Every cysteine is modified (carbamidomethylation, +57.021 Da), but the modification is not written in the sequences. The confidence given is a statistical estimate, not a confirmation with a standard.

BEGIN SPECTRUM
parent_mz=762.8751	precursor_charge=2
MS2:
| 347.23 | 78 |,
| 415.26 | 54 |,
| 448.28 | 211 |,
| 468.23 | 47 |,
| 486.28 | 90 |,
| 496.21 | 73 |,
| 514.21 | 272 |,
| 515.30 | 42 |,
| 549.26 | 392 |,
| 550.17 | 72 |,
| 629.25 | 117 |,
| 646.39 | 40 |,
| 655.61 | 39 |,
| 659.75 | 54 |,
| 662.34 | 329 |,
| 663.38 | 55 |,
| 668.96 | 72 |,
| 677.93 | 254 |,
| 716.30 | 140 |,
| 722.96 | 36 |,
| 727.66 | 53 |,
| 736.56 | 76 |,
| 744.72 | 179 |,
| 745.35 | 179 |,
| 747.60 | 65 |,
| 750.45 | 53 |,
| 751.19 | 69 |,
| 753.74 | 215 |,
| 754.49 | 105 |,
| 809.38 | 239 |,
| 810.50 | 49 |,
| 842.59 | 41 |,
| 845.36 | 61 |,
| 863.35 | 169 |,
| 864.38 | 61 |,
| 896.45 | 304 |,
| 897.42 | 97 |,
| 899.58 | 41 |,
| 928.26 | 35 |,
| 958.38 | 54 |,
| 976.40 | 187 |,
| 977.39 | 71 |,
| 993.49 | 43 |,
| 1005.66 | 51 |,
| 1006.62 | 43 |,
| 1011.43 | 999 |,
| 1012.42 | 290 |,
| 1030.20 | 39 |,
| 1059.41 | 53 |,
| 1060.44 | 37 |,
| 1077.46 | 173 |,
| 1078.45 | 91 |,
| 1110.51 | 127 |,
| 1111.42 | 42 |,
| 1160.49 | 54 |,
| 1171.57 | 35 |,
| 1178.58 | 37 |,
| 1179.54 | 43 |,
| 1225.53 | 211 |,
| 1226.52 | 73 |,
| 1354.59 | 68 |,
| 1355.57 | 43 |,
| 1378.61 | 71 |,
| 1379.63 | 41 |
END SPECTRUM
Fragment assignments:
347.23: y3
415.26: b4
448.28: y4
486.28: a5
496.21: b5-H2O
514.21: b5
515.30: b5 iso1
549.26: y5
550.17: y5 iso1
629.25: b6
662.34: y6
663.38: y6 iso1
677.93: y12(2+)
716.30: b7
753.74: precursor-H2O(2+)
809.38: y7
810.50: y7 iso1
845.36: b8-H2O
863.35: b8
864.38: b8 iso1
896.45: y8
897.42: y8 iso1
958.38: b9-H2O
976.40: b9
977.39: b9 iso1
993.49: y9-H2O
1011.43: y9
1012.42: y9 iso1
1059.41: b10-H2O
1060.44: b10-H2O iso1
1077.46: b10
1078.45: b10 iso1
1110.51: y10
1111.42: y10 iso1
1160.49: b11-H2O
1178.58: b11
1225.53: y11
1226.52: y11 iso1
1354.59: y12
1355.57: y12 iso1
1378.61: b13
1379.63: b13 iso1
Putative peptide: GIEDVDSFLTTAEK (prob. 99%)
Calculated monoisotopic mass: 1523.7355 Da
Intensity explained: 81%
Bonds covered: 11 of 13
Neutral mass: 1523.736 Da
Order not shown by the fragments: G1-I2, A12-E13

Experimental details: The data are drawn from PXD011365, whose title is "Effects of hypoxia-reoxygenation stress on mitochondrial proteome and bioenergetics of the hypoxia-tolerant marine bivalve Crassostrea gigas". Species of origin: Magallana gigas. Experimental condition: material: gill mitochondria; extract: phosphoprotein-enriched mitochondrial proteins. Proteolysis was carried out with trypsin. The fragment scans are low resolution (about ±0.5 m/z).